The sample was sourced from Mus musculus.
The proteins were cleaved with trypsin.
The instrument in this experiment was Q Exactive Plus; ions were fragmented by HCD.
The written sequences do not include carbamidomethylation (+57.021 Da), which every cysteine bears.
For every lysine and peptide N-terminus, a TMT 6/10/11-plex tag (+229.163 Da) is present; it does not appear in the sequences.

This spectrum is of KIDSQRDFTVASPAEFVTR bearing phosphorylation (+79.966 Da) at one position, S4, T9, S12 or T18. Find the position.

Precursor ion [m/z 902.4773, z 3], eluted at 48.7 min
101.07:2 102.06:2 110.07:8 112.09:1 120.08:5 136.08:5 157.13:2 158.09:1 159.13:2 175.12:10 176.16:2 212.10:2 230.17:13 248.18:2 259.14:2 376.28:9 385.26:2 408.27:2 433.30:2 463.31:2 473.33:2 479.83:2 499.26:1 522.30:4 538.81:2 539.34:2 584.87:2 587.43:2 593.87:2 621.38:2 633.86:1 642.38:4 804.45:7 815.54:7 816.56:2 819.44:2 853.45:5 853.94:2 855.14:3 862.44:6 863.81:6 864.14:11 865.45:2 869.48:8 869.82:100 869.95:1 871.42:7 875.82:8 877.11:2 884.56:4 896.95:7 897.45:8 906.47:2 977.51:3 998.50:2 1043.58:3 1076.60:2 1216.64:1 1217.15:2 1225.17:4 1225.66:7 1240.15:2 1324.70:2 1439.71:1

The signal assigned to b6²⁺ at 633.86, y15²⁺ at 862.44 and y12 at 1324.70 is compatible with S4 and not with T9. y15²⁺ at 862.44, y9 at 977.51 and y12 at 1324.70: consistent with S4, not with S12. The evidence from y4 at 522.30, y15²⁺ at 862.44 and y9 at 977.51 fits S4 and not T18. The peptide is KIDS[+79.9663]QRDFTVASPAEFVTR; the site is S4.

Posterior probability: 99%
Peak assignments: {"immonium Q": 101.07, "immonium E": 102.06, "immonium R-NH3": 112.09, "immonium F": 120.08, "y1-NH3": 158.09, "y1": 175.12, "cleaved tag": 230.17, "y2-NH3": 259.14, "b3²⁺": 408.27, "y4": 522.30, "b6-H3PO4²⁺": 584.87, "b1": 587.43, "b6²⁺": 633.86, "b7-H3PO4²⁺": 642.38, "b3": 815.54, "y7": 819.44, "y15-H2O²⁺": 853.45, "y15-NH3²⁺": 853.94, "y15²⁺": 862.44, "p-H3PO4³⁺": 869.82, "b4-H3PO4": 884.56, "y16-H3PO4²⁺": 896.95, "y16-H3PO4²⁺ isotope": 897.45, "y8": 906.47, "y9": 977.51, "b15-H3PO4²⁺": 1043.58, "b18-H3PO4²⁺": 1217.15, "y12": 1324.70, "y13": 1439.71}